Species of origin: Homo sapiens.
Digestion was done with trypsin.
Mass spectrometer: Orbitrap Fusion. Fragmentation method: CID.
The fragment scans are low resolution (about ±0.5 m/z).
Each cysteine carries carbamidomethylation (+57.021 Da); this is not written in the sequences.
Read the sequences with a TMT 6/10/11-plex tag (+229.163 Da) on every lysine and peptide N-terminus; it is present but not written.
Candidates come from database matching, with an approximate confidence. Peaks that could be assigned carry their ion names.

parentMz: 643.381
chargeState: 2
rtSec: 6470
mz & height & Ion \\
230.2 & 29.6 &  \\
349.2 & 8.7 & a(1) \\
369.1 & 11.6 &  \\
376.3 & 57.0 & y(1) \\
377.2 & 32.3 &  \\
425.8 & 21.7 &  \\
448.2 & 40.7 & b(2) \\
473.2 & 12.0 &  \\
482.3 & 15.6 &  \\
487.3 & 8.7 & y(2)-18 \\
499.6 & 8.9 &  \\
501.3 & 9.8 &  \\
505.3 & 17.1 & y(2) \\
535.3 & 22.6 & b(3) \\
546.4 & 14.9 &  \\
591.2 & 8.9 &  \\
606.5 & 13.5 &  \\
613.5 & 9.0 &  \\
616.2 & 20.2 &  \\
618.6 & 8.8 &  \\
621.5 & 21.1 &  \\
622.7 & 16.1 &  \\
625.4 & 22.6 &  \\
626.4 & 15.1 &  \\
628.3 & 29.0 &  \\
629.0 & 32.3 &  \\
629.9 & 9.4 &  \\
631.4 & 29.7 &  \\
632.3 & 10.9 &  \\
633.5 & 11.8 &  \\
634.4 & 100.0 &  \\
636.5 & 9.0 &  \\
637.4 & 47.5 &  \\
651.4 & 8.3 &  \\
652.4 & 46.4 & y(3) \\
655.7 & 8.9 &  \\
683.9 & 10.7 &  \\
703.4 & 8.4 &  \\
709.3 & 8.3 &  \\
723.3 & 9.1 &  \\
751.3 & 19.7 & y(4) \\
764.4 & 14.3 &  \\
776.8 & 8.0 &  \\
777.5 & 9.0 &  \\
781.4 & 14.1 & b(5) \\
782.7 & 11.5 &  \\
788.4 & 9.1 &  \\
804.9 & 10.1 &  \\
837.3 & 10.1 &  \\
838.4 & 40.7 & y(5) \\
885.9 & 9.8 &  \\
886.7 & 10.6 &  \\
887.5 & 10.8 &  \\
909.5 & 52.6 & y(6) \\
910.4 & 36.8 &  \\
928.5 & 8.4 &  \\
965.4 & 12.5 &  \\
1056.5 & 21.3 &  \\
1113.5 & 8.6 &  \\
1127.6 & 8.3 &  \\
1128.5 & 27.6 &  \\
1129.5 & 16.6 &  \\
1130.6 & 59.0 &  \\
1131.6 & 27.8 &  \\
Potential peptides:
* FASVFEK | 0.98
Modifications: only the fixed ones | Elemental formula: C56[13C]8H98N10[15N]2O15 | Calculated mass: 1284.7484 Da | Share of listed intensity explained: 26% | Source protein: Actin-related protein 2/3 complex subunit 2 (ARPC2, O15144) | Position in protein: 121-127 | Protein's organism: Homo sapiens | Neutral mass: 1284.747 Da | Stretches of unproven order: none